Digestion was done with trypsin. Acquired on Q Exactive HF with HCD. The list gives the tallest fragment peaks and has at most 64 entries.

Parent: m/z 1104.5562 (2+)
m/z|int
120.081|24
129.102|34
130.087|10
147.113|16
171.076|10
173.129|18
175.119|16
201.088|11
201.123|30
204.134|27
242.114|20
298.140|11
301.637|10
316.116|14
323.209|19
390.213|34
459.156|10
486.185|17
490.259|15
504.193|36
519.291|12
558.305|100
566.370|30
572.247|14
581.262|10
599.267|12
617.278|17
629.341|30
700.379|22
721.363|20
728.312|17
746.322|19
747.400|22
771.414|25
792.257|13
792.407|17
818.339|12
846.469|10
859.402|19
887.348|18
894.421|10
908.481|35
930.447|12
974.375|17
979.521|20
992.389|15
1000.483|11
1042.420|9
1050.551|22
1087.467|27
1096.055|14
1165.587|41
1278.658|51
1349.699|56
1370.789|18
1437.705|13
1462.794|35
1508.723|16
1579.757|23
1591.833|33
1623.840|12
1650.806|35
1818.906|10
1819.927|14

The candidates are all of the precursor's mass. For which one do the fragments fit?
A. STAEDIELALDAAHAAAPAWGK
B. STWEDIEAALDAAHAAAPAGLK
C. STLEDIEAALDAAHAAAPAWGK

The answer is STAEDIELALDAAHAAAPAWGK, option A.

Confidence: very strong
Fragment annotation:
| m/z | ion |
|---|---|
| 129.10 | y1-H2O |
| 130.09 | y1-NH3 |
| 147.11 | y1 |
| 171.08 | b2-H2O |
| 201.09 | internal-AE |
| 204.13 | y2 |
| 242.11 | b3-H2O |
| 316.12 | internal-AED |
| 390.21 | y3 |
| 486.19 | b5-H2O |
| 504.19 | b5 |
| 558.31 | y5 |
| 599.27 | b6-H2O |
| 617.28 | b6 |
| 629.34 | y6 |
| 700.38 | y7 |
| 728.31 | b7-H2O |
| 746.32 | b7 |
| 771.41 | y8 |
| 859.40 | b8 |
| 908.48 | y9 |
| 930.45 | b9 |
| 979.52 | y10 |
| 1050.55 | y11 |
| 1096.06 | precursor-NH3^2 |
| 1165.59 | y12 |
| 1278.66 | y13 |
| 1349.70 | y14 |
| 1437.71 | b14 |
| 1462.79 | y15 |
| 1508.72 | b15 |
| 1579.76 | b16 |
| 1591.83 | y16 |
| 1650.81 | b17 |
| 1818.91 | b19 |
| 1819.93 | y18 |